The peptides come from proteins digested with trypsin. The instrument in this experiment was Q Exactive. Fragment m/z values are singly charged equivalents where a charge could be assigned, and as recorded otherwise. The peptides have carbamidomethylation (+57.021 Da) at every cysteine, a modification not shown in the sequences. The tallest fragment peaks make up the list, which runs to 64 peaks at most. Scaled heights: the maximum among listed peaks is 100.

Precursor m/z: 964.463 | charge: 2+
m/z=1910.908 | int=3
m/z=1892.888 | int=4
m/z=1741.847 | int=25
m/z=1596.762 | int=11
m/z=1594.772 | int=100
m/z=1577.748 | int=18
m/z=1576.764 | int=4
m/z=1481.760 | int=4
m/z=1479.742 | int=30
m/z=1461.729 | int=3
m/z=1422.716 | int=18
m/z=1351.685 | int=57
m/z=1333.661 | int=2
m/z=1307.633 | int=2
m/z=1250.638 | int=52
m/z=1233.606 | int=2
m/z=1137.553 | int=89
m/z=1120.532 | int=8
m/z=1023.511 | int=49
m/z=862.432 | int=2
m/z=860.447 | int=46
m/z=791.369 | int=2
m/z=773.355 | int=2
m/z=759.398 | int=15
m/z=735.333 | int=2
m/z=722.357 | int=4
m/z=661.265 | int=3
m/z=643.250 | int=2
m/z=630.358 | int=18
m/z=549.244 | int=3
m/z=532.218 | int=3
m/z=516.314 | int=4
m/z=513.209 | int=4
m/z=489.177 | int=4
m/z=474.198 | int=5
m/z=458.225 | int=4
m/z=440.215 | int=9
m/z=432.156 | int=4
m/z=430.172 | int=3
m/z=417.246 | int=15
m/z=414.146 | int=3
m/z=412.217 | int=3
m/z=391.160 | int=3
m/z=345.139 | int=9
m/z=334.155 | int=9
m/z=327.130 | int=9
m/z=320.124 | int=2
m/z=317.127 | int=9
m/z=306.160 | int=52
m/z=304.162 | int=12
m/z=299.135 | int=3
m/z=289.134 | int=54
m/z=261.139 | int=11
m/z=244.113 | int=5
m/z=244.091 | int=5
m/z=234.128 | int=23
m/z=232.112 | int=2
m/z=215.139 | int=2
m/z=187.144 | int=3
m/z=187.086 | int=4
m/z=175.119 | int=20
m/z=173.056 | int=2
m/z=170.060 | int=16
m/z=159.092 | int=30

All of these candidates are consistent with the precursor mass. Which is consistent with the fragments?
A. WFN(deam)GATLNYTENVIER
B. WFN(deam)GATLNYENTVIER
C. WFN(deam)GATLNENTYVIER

A; WFN(deam)GATLNYTENVIER. Matched fragment ions of the b and y series: 17 for A, 15 for B and 14 for C.

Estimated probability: 99%
What each peak is: y14 = 1594.772, y9 = 1137.553, y11 = 1351.685, y10 = 1250.638, a2 = 306.160, y8 = 1023.511, y7 = 860.447, y13 = 1479.742, imm. W = 159.092, y15 = 1741.847, y1 = 175.119, y5 = 630.358, y12 = 1422.716, y14-17 = 1577.748, y6 = 759.398, y3 = 417.246, y2 = 304.162, b2 = 334.155, int TEN = 345.139, int TEN-18 = 327.130, y9-17 = 1120.532, int EN = 244.091, y14-18 = 1576.764, b3-17 = 432.156, b4-17 = 489.177, y4 = 516.314, y13-18 = 1461.729, int TL-28 = 187.144, b6-17 = 661.265, int FN(deam)GA = 391.160, int N(deam)G = 173.056, int FN(deam)G = 320.124, b7 = 791.369, b7-18 = 773.355, int TL = 215.139, y10-17 = 1233.606